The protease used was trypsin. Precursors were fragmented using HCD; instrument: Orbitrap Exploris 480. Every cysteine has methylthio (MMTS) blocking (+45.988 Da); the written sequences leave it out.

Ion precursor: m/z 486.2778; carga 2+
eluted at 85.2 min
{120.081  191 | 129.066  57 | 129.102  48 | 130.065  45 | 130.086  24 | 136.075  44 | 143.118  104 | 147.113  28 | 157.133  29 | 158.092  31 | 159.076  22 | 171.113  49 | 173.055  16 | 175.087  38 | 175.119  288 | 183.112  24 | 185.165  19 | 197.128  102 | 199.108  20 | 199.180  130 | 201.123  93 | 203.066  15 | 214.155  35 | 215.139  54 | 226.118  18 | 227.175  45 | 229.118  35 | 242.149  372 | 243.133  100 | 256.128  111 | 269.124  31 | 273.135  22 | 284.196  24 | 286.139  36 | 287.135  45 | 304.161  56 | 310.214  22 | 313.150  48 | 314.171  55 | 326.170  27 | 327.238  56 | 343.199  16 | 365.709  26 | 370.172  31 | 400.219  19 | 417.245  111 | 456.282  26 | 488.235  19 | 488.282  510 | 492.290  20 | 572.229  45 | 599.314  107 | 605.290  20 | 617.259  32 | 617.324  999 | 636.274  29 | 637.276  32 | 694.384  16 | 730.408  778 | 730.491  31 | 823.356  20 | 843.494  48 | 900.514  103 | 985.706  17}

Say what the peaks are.
b2 (129.066), GL-CO internal (143.118), y1-NH3 (158.092), GL internal (171.113), y1 (175.119), LL-CO internal (199.180), a3 (214.155), LE-CO internal (215.139), LL internal (227.175), b3 (242.149), LE internal (243.133), GLL internal (284.196), y2-NH3 (287.135), y2 (304.161), LEA internal (314.171), y6 2+ (365.709), y3-NH3 (400.219), y3 (417.245), y4 (488.282), y5-H2O (599.314), y5 (617.324), y6 (730.408), y7 (843.494), y8 (900.514)

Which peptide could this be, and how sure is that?
1) AGLLEALER, probability 99%